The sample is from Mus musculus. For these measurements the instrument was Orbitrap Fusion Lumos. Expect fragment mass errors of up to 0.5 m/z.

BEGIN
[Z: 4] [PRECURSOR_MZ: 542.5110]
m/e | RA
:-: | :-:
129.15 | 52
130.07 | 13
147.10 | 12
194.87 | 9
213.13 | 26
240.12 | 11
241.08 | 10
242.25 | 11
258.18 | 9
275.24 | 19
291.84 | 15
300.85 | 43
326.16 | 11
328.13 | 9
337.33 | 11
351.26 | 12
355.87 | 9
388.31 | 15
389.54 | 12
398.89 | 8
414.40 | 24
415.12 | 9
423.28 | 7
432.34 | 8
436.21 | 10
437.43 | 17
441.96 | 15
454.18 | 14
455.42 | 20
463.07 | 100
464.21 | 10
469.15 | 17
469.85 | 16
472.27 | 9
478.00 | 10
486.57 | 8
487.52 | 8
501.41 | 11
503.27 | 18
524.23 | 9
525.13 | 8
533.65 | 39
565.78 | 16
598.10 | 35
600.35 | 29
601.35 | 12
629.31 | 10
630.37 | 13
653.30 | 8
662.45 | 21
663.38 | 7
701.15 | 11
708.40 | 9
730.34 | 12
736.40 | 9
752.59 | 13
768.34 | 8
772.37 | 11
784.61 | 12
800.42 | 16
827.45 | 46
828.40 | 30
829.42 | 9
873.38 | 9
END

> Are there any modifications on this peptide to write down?
Yes, the peptide bears oxidation on M1.

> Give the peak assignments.
- y1 +K, 147.10
- y2 +K, 275.24
- y3 +I, 388.31
- y4 +D, 503.27
- y5 +P, 600.35
- y5++, 300.85
- y8++ +EED, 487.52
- b5++, 351.26
- b6 +V, 800.42
- b8++ +HQ, 533.65
- b9++ +E, 598.10
- b10++ +E, 662.45
- b12++ +ED, 784.61
- y1-H2O, 129.15
- y2-NH3, 258.18
- y7-NH3, 827.45
- b10-H2O++, 653.30
- a6, 772.37
- y5 13C, 601.35
- y7-NH3 13C, 828.40

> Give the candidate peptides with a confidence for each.
- M(ox)RPYHVHQEEEDPDIKK (prob. 0.99)

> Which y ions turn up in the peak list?
y1, y2, y3, y4, y5 and y8.